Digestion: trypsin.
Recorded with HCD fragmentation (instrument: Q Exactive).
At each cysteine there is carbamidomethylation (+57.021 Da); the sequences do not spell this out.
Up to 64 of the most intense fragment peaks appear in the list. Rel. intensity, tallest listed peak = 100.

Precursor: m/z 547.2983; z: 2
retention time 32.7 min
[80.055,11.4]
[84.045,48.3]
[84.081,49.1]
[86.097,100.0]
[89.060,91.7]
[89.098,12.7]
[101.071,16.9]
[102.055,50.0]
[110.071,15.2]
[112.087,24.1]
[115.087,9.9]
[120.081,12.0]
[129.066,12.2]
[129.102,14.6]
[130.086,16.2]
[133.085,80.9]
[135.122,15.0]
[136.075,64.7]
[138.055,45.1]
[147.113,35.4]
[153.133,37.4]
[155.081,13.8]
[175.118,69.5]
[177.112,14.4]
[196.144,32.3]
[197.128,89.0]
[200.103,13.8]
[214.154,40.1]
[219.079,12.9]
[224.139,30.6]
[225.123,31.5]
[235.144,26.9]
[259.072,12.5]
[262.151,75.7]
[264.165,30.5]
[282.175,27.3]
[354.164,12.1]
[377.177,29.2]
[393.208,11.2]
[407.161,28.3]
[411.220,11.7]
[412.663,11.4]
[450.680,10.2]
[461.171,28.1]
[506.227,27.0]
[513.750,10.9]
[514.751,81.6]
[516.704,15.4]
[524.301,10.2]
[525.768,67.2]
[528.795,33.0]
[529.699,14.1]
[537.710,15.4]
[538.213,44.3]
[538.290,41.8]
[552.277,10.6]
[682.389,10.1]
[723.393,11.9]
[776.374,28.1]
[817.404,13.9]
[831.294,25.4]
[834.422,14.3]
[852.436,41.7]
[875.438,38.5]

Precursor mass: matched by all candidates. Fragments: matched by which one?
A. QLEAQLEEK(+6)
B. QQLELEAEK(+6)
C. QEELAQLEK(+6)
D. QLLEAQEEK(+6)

A, that is, QLEAQLEEK(+6). Matched b and y ions: 6 for A, 2 for B, 2 for C and 4 for D.

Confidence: 99%
Peak labels: {"153.133": "y1+", "282.175": "y2+", "411.220": "y3+", "524.301": "y4+", "723.393": "y6+", "852.436": "y7+", "135.122": "y1-H2O+", "264.165": "y2-H2O+", "393.208": "y3-H2O+", "834.422": "y7-H2O+", "224.139": "b2-H2O+", "225.123": "b2-NH3+", "354.164": "b3-NH3+", "552.277": "b5-H2O+", "101.071": "a1+", "214.154": "a2+", "538.290": "parent-H2O++", "84.045": "imm(E-H2O)", "86.097": "imm(L/I)", "102.055": "imm(E)"}